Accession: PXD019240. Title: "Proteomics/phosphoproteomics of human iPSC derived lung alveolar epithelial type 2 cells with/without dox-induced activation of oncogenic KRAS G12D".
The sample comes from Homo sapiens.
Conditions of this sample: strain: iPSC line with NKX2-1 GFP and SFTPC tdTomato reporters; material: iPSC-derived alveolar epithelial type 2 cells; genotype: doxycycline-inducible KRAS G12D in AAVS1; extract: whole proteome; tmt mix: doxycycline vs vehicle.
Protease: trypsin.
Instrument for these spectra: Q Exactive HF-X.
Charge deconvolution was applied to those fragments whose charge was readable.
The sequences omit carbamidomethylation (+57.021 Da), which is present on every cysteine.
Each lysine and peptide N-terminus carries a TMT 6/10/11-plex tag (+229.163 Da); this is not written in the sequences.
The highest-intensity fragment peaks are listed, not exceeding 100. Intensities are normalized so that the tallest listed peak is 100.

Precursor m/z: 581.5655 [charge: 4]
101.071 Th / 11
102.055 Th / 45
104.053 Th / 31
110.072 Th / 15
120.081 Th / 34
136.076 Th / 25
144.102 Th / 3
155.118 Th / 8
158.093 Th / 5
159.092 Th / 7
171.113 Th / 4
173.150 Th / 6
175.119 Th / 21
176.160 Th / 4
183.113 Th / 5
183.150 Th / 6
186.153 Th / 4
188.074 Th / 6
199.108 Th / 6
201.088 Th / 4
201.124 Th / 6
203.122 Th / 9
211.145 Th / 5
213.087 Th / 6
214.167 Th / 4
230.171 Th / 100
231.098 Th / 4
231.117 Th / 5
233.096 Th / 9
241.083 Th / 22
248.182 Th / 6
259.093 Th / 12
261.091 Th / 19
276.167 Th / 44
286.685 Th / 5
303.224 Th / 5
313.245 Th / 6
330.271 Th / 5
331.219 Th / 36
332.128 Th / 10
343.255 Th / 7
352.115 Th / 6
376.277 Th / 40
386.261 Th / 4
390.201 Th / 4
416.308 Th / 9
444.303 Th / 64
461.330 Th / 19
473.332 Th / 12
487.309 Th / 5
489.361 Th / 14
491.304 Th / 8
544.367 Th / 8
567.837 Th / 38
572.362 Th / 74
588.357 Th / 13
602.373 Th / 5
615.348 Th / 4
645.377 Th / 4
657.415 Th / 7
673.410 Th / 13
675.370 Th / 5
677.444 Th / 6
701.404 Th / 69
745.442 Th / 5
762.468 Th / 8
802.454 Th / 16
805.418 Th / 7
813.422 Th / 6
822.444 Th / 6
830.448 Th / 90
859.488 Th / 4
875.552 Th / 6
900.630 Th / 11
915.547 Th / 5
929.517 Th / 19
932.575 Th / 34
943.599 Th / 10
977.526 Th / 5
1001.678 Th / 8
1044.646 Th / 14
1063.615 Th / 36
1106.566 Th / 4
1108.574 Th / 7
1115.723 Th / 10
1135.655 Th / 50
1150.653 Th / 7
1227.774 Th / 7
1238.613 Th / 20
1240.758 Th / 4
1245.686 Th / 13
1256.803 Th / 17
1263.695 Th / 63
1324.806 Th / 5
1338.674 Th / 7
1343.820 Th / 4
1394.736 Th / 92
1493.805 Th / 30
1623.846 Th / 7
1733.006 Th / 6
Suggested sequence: TLQEEVMEAMGIKETR (prob. 99%)
Molecular formula: C93[13C]8H173N23[15N]2O32S2
Monoisotopic mass: 2322.2329 Da
Precursor error: -0.0 ppm
Cleavages seen: 13 of 15
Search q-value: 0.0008
Protein's organism: Homo sapiens
Measured neutral mass: 2322.233 Da
Order not shown by the fragments: E8-A9, K13-E14
Interpreted peaks:
- y1, 175.119
- y2, 276.167
- y4, 762.468
- y5, 875.552
- y6, 932.575
- y7, 1063.615
- y9, 1263.695
- y10, 1394.736
- y11, 1493.805
- b1, 331.219
- b2, 444.303
- b3, 572.362
- b4, 701.404
- b5, 830.448
- b6, 929.517
- y1-NH3, 158.093
- y4-NH3, 745.442
- y6-NH3, 915.547
- y9-H2O, 1245.686
- b5-NH3, 813.422
- a1, 303.224
- a2, 416.308
- a3, 544.367
- a4, 673.410
- a5, 802.454
- int(GI), 171.113
- int(EA), 201.088
- int(VM-CO), 203.122
- int(ET-H2O), 213.087
- int(ET), 231.098
- int(VM), 231.117
- int(ME-CO), 233.096
- int(EE-H2O), 241.083
- int(EE), 259.093
- int(ME), 261.091
- int(MEA), 332.128
- int(KE), 487.309
- int(KET), 588.357
- int(GIKE), 657.415
- Q immonium, 101.071
- E immonium, 102.055
- M immonium, 104.053
- whole tag, 230.171